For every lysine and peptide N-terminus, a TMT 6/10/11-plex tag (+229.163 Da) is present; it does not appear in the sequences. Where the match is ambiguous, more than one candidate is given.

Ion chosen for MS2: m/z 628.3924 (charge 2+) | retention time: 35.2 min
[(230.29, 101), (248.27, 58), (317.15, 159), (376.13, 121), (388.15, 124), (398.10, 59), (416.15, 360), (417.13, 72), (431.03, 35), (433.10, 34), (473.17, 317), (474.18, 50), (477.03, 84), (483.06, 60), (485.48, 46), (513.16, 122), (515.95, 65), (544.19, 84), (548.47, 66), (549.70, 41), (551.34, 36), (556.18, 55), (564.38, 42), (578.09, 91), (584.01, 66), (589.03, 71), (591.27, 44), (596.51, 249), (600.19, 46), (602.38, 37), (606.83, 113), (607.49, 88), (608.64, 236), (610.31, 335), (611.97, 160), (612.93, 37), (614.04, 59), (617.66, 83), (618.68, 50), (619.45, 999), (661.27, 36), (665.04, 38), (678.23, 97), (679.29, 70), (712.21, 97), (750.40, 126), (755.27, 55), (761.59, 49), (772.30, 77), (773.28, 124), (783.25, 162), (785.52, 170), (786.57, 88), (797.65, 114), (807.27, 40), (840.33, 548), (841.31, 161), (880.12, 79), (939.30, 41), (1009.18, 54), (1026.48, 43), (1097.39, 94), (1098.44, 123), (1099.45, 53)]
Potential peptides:
#1 SVPAQAPK (confidence 98%)
Error: +0.1 ppm; Share of listed intensity explained: 47%; Bond coverage: 6 of 7; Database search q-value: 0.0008; Source protein: Large ribosomal subunit protein eL29 (RPL29, P47914); Taxon: Homo sapiens; Termini: one end was not made by the enzyme; Residues the ladder does not order: A4-Q5
Peak assignments: p-H2O 2+ = 619.45 | y6 = 840.33 | b2 = 416.15 | y2 = 473.17 | b6 = 783.25 | y6 M+1 = 841.31 | b1 = 317.15 | a2 = 388.15 | b3 = 513.16 | y1 = 376.13 | b5 = 712.21 | y3 = 544.19 | b2 M+1 = 417.13 | b2-H2O = 398.10 | a4 = 556.18 | y2 M+1 = 474.18

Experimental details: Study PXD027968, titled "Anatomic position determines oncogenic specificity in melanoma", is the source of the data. The sample was obtained from Homo sapiens. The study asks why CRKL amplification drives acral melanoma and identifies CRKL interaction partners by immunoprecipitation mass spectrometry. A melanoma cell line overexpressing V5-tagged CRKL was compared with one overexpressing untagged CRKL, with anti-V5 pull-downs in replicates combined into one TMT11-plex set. Sample details: strain: WM3918; material: melanoma cells; genotype: CRKL overexpression; extract: anti-V5 immunoprecipitation; multiplexed groups: V5-tagged CRKL bait (6 replicates) and untagged CRKL control (5 replicates). Proteolysis was carried out with trypsin. The peptide ions were fragmented by CID; the mass spectrometer was Orbitrap Fusion Lumos. Fragments were measured at unit resolution, so match them within 0.5 m/z.